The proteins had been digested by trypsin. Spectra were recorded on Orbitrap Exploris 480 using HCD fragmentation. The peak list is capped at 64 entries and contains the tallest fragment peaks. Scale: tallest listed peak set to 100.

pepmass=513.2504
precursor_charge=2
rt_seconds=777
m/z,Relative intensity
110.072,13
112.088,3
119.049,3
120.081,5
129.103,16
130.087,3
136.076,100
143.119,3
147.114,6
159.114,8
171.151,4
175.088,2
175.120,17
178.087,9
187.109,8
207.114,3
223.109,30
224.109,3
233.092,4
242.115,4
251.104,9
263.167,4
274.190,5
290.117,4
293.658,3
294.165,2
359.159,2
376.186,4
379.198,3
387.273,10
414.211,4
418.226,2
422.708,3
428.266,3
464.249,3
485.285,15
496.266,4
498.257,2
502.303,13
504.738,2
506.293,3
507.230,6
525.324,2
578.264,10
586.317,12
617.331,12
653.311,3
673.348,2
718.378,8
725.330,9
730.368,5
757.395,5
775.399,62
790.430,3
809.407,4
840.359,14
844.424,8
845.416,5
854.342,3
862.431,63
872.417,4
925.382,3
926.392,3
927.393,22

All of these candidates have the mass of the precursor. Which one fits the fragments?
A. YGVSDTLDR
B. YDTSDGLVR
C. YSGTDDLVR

YSGTDDLVR, listed as C. b and y ions matched to peaks: 2 for A, 4 for B and 9 for C.

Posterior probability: 99%
Peak labels: [(112.088, "imm R-NH3"), (136.076, "imm Y"), (175.120, "y(1)"), (223.109, "a(2)"), (233.092, "b(2)-H2O"), (251.104, "b(2)"), (274.190, "y(2)"), (290.117, "b(3)-H2O"), (379.198, "y(7)-H2O^2+"), (387.273, "y(3)"), (502.303, "y(4)"), (504.738, "prec-NH3^2+"), (617.331, "y(5)"), (718.378, "y(6)"), (757.395, "y(7)-H2O"), (775.399, "y(7)"), (844.424, "y(8)-H2O"), (845.416, "y(8)-NH3"), (862.431, "y(8)")]